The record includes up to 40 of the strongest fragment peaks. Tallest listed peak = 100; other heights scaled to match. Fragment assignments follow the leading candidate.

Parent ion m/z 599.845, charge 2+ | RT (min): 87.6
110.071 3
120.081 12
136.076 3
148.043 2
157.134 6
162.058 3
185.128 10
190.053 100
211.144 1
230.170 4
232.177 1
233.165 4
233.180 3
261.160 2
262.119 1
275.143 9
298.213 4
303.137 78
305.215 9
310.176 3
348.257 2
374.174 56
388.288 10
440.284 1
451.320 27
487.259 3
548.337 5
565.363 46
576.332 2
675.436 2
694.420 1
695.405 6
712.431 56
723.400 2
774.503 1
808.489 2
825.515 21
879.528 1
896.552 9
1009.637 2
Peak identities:
ion	m/z
Imm-F	120.081
int. IA-CO	157.134
a1	162.058
int. IA	185.128
b1	190.053
int. LF-CO	233.165
int. LF	261.160
int. FN	262.119
a2	275.143
int. IAL	298.213
b2	303.137
tag ion	305.215
b3-CH4SO	310.176
b3	374.174
y1	451.320
b4	487.259
y2-NH3	548.337
y2	565.363
y3-H2O	694.420
y3-NH3	695.405
y3	712.431
y4-NH3	808.489
y4	825.515
y5-NH3	879.528
y5	896.552
y6	1009.637
Peptide matches:
1. [Acetyl]-M[Oxidation]IALFNK[TMTpro] (confidence 99%)
Monoisotopic mass: 1197.6752 Da | Intensity explained: 93% | Bond coverage: 6 of 6 | Neutral mass: 1197.675 Da | Order not fixed by the main ion series: none

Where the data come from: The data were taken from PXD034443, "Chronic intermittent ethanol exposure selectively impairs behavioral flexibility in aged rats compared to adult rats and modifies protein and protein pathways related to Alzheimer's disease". Species of origin: Rattus norvegicus. Sample details: material: hippocampus; time: aged (70 weeks old at start); tmt mix: ethanol gavage and water gavage rats; fraction: 10. The proteins were cleaved with trypsin. Measured on Q Exactive HF.